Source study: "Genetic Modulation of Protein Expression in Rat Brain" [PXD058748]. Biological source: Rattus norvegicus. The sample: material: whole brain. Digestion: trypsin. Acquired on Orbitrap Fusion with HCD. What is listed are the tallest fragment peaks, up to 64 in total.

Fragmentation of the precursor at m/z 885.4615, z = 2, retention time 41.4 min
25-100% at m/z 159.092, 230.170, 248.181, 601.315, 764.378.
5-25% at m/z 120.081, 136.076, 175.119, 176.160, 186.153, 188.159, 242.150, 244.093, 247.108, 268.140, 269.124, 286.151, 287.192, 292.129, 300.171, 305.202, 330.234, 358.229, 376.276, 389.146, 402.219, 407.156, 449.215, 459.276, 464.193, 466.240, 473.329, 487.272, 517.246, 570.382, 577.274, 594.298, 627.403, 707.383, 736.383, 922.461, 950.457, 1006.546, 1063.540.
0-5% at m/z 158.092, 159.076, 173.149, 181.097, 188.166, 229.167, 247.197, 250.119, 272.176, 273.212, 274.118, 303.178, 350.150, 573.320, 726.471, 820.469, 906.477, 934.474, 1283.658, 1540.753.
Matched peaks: 175.12 y1, 303.18 y2, 466.24 y3, 594.30 y4, 707.38 y5, 820.47 y6, 1006.55 y7, 1283.66 y9, 358.23 b1, 487.27 b2, 601.32 b3, 764.38 b4, 950.46 b5, 1063.54 b6, 158.09 y1-NH3, 286.15 y2-NH3, 449.22 y3-NH3, 577.27 y4-NH3, 330.23 a1, 459.28 a2, 573.32 a3, 736.38 a4, 922.46 a5, 242.15 int IQ, 244.09 int EN, 272.18 int WL-CO, 292.13 int QY, 300.17 int WL, 350.15 int YW, 389.15 int ENY-H2O, 407.16 int ENY, 464.19 int NYW, 136.08 imm(Y), 159.09 imm(W), 230.17 tag ion
Peptide candidates:
#1 (tmt)-QENYWLIQYQR [0.99]
Modifications: a TMT 6/10/11-plex tag on the N-terminus
Elemental formula: C79[13C]4H121N20[15N]O22
Monoisotopic mass: 1768.9100 Da
Precursor error: -0.9 ppm
Intensity explained: 65%
Stretches of unproven order: none